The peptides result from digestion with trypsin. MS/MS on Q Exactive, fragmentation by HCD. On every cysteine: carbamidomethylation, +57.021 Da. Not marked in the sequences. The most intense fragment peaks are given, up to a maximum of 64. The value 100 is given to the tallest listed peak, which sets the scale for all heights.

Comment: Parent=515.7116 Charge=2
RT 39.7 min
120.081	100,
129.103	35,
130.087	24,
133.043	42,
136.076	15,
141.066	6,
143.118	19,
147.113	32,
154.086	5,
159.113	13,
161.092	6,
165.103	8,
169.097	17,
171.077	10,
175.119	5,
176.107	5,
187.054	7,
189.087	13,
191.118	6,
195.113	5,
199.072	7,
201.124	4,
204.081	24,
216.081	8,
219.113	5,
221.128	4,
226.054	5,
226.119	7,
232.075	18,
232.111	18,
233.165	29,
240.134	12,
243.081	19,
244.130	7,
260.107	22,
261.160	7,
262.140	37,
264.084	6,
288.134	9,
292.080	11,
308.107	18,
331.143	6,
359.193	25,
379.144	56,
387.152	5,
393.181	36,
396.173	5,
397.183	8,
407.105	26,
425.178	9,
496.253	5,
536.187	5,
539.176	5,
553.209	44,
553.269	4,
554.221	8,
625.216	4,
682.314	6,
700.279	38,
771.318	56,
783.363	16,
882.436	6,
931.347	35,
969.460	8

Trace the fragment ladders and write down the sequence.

With a charge of 2+, the precursor at m/z 515.7116 amounts to 1029.409 Da as a neutral molecule.

The y ladder begins at 19.018 (water plus a proton) and is read from the C-terminus:
y1 147.113: +128.095 = K
y2 262.140: +115.027 = D
y3 393.181: +131.041 = M
y4 553.209: +160.028 = C(+57.02)
y5 700.279: +147.070 = F
y6 771.318: +71.039 = A
y7 931.347: +160.029 = C(+57.02)
Whole peptide (MH+) minus the last y ion: 99.07 = V

We read the b series from the N-terminus, starting from a proton (1.007):
b2 260.107: +259.100 = a gap, perhaps C(+57.02) + V, or M + Q
b3 331.143: +71.036 = A

Match = VCAFCMDK, mass (calc.) = 1029.408 Da.

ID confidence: 0.99
Ion assignments: 120.081 imm. F, 129.103 y1-H2O, 130.087 y1-NH3, 133.043 imm. C(cam), 147.113 y1, 191.118 internal AF-CO, 204.081 internal CA-CO, 219.113 internal AF, 232.075 internal CA, 232.111 a2, 244.130 y2-H2O, 260.107 b2, 262.140 y2, 264.084 internal CM-CO, 292.080 internal CM, 308.107 internal FC, 331.143 b3, 379.144 internal CAF, 393.181 y3, 407.105 internal CMD, 536.187 y4-NH3, 539.176 internal CAFC, 553.209 y4, 700.279 y5, 771.318 y6, 931.347 y7
Further peaks fit a co-eluting peptide: LFTSESVTEGHPDK, charge 3, m/z 516.25; its peaks: 261.160 b2, 359.193 y3, 496.253 y4, 553.269 y5, 682.314 y6, 783.363 y7, 882.436 y8, 969.460 y9